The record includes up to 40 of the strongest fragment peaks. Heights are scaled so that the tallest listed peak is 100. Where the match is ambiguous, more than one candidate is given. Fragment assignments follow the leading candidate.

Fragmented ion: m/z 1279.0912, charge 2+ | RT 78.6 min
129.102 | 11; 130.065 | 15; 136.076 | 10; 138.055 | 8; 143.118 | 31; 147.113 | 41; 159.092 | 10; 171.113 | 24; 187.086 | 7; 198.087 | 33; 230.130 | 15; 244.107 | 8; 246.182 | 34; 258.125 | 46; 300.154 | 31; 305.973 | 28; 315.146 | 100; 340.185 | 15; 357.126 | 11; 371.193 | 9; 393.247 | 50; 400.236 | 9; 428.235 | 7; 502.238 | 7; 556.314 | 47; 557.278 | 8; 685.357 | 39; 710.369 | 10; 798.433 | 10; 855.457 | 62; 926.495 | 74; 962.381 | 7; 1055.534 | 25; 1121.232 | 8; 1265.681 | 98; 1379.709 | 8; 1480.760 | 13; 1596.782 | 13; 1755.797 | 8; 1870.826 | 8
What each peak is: 129.10 = y1-H2O; 136.08 = Y immonium; 143.12 = internal-GL-CO; 147.11 = y1; 159.09 = W immonium; 171.11 = internal-GL; 230.13 = a2; 244.11 = internal-WG; 246.18 = y2; 258.13 = b2; 300.15 = internal-GLE; 315.15 = b3; 340.19 = internal-PLE; 371.19 = internal-LEAG; 393.25 = y3; 400.24 = a4; 428.24 = b4; 556.31 = y4; 557.28 = b5; 685.36 = y5; 798.43 = y6; 855.46 = y7; 926.50 = y8; 962.38 = b8; 1055.53 = y9; 1265.68 = y11; 1379.71 = y12; 1480.76 = y13; 1755.80 = y15
Ranking:
* AWGLEMNC(+57.02)DTNPLEAGLEYFVK: 99%
Modifications: carbamidomethylation on C8; Formula: C114H169N27O36S2; Monoisotopic mass: 2556.1665 Da; Intensity explained: 85%; Bond coverage: 18 of 21; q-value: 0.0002; Taxon: Homo sapiens; Order taken from the database: A1-W2, M6-N7, P12-L13

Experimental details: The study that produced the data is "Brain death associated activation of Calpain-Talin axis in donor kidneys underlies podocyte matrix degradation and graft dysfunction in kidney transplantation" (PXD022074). Organism(s): Homo sapiens. Experimental condition: run type: fraction series; material: kidney cortex biopsy, pooled; fraction: gel slice 07. Cleaved with trypsin. The instrument used was Q Exactive HF.